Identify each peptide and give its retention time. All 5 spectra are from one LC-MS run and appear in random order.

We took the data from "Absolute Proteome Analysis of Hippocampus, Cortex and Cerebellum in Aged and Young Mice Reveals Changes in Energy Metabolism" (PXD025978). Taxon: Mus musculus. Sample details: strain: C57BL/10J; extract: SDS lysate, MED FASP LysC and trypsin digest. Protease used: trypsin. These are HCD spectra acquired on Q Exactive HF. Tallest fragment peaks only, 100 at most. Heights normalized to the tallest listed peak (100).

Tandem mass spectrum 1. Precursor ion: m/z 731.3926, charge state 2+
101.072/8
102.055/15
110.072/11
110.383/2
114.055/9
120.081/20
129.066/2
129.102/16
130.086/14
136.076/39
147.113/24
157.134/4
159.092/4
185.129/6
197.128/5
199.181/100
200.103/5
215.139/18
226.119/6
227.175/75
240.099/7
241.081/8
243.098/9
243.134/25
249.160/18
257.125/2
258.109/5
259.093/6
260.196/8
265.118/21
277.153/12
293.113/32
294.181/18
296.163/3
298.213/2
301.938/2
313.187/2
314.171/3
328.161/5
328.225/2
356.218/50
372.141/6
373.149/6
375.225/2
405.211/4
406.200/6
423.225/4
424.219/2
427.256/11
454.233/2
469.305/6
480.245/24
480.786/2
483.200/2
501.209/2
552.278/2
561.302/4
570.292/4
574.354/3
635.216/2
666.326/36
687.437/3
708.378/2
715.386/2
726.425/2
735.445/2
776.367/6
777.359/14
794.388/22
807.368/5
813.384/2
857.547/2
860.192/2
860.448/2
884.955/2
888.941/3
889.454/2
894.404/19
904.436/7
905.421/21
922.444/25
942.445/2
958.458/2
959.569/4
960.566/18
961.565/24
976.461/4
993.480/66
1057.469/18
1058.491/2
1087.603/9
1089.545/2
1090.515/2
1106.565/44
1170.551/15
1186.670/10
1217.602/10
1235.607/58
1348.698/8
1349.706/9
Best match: ILELAQQWGEFK (0.99)
Fragment ions: 147.113 [y1] | 294.181 [y2] | 423.225 [y3] | 480.245 [y4] | 666.326 [y5] | 794.388 [y6] | 922.444 [y7] | 993.480 [y8] | 1106.565 [y9] | 1235.607 [y10] | 1348.698 [y11] | 227.175 [b2] | 356.218 [b3] | 469.305 [b4] | 129.102 [y1-18] | 130.086 [y1-17] | 277.153 [y2-17] | 405.211 [y3-18] | 406.200 [y3-17] | 776.367 [y6-18] | 777.359 [y6-17] | 904.436 [y7-18] | 905.421 [y7-17] | 976.461 [y8-17] | 1089.545 [y9-17] | 1217.602 [y10-18] | 199.181 [a2] | 328.225 [a3] | 157.134 [LA-28 internal] | 185.129 [LA internal] | 200.103 [AQ internal] | 215.139 [LE-28 internal] | 243.134 [LE internal] | 257.125 [QQ internal] | 296.163 [ELA-18 internal] | 313.187 [LAQ internal] | 314.171 [ELA internal] | 328.161 [AQQ internal] | 373.149 [WGE internal] | 427.256 [LELA internal] | 501.209 [QWGE internal] | 101.072 [Imm-Q] | 102.055 [Imm-E] | 120.081 [Imm-F] | 159.092 [Imm-W] | 1349.706 [y11 iso1]
Elution time: 94.9 minutes

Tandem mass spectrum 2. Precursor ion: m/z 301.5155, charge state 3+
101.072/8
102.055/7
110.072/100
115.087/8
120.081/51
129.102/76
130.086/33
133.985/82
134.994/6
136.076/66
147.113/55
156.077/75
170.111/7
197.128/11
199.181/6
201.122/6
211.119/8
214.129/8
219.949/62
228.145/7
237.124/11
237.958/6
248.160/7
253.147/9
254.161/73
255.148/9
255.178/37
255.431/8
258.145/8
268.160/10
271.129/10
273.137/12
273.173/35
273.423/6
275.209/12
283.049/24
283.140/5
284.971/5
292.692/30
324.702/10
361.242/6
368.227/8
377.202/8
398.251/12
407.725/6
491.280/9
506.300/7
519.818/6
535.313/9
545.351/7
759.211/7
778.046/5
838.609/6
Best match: ARLGHLVH (0.98)
Fragment ions: 156.077 [y1] | 255.148 [y2] | 368.227 [y3] | 253.147 [y4^2] | 228.145 [b2] | 398.251 [b4] | 535.313 [b5] | 268.160 [b5^2] | 324.702 [b6^2] | 211.119 [b2-17] | 110.072 [Imm-H]
Elution time: 19.5 minutes

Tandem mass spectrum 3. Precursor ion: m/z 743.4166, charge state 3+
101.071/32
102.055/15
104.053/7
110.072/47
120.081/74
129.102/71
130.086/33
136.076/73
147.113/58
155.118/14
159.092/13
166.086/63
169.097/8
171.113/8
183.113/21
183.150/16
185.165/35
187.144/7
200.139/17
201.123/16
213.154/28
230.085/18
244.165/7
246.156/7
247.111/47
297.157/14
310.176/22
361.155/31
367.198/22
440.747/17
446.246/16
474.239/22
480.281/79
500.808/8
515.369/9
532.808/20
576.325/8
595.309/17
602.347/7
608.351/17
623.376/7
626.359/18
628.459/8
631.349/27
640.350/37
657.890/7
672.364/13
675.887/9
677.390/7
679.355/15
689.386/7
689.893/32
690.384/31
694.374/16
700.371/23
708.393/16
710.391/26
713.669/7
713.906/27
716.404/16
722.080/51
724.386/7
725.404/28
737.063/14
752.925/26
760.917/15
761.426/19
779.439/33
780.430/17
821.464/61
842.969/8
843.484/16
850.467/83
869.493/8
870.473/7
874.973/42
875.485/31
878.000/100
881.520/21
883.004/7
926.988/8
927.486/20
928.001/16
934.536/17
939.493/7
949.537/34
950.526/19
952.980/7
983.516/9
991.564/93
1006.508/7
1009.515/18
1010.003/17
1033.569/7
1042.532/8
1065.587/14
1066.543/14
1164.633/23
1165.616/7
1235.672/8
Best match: VM[+15.9949]NILHRIASQVAALDLGYK (0.99)
Fragment ions: 147.113 [y1] | 310.176 [y2] | 367.198 [y3] | 480.281 [y4] | 595.309 [y5] | 708.393 [y6] | 779.439 [y7] | 850.467 [y8] | 949.537 [y9] | 1164.633 [y11] | 1235.672 [y12] | 752.925 [y14^2] | 821.464 [y15^2] | 878.000 [y16^2] | 934.536 [y17^2] | 991.564 [y18^2] | 710.391 [y19^3] | 247.111 [b2] | 361.155 [b3] | 474.239 [b4] | 724.386 [b6] | 440.747 [b7^2] | 532.808 [b9^2] | 576.325 [b10^2] | 640.350 [b11^2] | 689.893 [b12^2] | 725.404 [b13^2] | 760.917 [b14^2] | 874.973 [b16^2] | 129.102 [y1-18] | 130.086 [y1-17] | 690.384 [y6-18] | 761.426 [y7-18] | 869.493 [y16-17^2] | 183.113 [b2-64] | 297.157 [b3-64] | 631.349 [b11-18^2] | 716.404 [b13-18^2] | 446.246 [a4] | 722.080 [precursor-64^3] | 171.113 [VA internal] | 101.071 [Imm-Q] | 104.053 [Imm-M] | 110.072 [Imm-H] | 136.076 [Imm-Y]
Elution time: 99.2 minutes

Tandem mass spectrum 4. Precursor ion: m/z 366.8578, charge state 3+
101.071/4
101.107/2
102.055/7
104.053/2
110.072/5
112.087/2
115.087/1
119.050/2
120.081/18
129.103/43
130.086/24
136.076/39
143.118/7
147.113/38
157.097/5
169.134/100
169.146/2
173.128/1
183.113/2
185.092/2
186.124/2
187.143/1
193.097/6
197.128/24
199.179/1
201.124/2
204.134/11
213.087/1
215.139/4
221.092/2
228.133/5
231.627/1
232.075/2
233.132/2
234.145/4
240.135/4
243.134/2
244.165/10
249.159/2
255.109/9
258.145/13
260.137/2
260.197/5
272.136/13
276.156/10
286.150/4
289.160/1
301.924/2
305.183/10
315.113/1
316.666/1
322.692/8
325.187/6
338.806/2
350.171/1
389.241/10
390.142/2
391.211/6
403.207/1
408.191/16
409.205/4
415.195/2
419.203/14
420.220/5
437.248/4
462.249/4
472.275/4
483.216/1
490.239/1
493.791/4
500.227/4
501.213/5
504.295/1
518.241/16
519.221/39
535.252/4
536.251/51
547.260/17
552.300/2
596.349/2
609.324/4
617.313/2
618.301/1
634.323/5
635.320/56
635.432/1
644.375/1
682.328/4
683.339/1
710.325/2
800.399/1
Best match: DRFAGYIEK (0.99)
Fragment ions: 147.113 [y1] | 276.156 [y2] | 389.241 [y3] | 552.300 [y4] | 609.324 [y5] | 272.136 [b2] | 419.203 [b3] | 490.239 [b4] | 547.260 [b5] | 710.325 [b6] | 129.103 [y1-18] | 130.086 [y1-17] | 258.145 [y2-18] | 255.109 [b2-17] | 403.207 [b7-18^2] | 391.211 [a3] | 462.249 [a4] | 682.328 [a6] | 101.107 [Imm-K] | 102.055 [Imm-E] | 112.087 [Imm-R-17] | 120.081 [Imm-F] | 136.076 [Imm-Y]
Elution time: 43.4 minutes

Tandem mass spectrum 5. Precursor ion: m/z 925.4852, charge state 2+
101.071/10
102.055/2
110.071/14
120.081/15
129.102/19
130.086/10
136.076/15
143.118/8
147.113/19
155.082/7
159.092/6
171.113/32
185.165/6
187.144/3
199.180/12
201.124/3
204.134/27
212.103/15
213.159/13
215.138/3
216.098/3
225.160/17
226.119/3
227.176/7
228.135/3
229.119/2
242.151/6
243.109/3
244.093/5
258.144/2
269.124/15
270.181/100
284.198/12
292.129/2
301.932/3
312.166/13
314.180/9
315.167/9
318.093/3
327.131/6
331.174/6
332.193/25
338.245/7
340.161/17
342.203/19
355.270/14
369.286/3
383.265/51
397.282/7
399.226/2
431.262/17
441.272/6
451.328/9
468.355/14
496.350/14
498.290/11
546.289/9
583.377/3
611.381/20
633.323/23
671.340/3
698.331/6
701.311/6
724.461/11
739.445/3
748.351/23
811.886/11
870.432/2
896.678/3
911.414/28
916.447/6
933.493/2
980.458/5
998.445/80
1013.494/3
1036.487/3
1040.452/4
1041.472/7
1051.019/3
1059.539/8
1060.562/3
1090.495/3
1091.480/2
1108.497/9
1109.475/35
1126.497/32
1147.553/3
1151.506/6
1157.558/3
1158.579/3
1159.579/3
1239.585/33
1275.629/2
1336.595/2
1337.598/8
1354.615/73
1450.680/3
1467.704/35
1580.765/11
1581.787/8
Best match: GLVLLDLQSYDSDVQGK (0.99)
Fragment ions: 147.113 [y1] | 204.134 [y2] | 332.193 [y3] | 431.262 [y4] | 546.289 [y5] | 633.323 [y6] | 748.351 [y7] | 911.414 [y8] | 998.445 [y9] | 1126.497 [y10] | 1239.585 [y11] | 1354.615 [y12] | 1467.704 [y13] | 1580.765 [y14] | 171.113 [b2] | 270.181 [b3] | 383.265 [b4] | 496.350 [b5] | 611.381 [b6] | 724.461 [b7] | 129.102 [y1-18] | 130.086 [y1-17] | 315.167 [y3-17] | 1108.497 [y10-18] | 1109.475 [y10-17] | 1336.595 [y12-18] | 1337.598 [y12-17] | 1450.680 [y13-17] | 143.118 [a2] | 355.270 [a4] | 468.355 [a5] | 185.165 [LV-28 internal] | 199.180 [LL-28 internal] | 201.124 [LD-28 internal] | 213.159 [LV internal] | 216.098 [QS internal] | 227.176 [LL internal] | 228.135 [VQ internal] | 229.119 [LD internal] | 242.151 [LQ internal] | 318.093 [DSD internal] | 342.203 [LLD internal] | 441.272 [VLLD internal] | 101.071 [Imm-Q] | 136.076 [Imm-Y]
Elution time: 101.2 minutes